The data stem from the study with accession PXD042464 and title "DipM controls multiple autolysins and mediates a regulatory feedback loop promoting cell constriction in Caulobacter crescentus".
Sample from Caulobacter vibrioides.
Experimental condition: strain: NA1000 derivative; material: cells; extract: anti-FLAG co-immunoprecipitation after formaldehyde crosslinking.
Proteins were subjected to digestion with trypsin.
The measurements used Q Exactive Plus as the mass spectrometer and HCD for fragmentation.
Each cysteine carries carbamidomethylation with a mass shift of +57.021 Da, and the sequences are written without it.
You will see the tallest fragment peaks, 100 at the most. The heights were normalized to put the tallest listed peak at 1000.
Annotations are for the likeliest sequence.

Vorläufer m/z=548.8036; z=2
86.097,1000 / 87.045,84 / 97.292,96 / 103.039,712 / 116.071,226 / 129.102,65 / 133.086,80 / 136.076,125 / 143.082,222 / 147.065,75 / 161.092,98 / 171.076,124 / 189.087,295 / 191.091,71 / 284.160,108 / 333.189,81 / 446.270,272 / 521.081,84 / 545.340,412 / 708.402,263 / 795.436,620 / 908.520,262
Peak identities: y3 333.189 | y4 446.270 | y5 545.340 | y6 708.402 | y7 795.436 | y8 908.520 | b2 189.087 | b2-H2O 171.076 | b3-H2O 284.160 | a2 161.092 | imm L/I 86.097 | imm Y 136.076
Proposed peptide: STLSYVLTGR, 0.99
Modifications: none
Elemental formula: C48H81N13O16
Monoisotopic mass: 1095.5924 Da
Error: +0.2 ppm
Bonds covered: 6 of 9
Source protein: ATP-dependent transporter SufC (sufC, A0A0H3C8K7)
Species: Caulobacter vibrioides
Precursor neutral mass: 1095.593 Da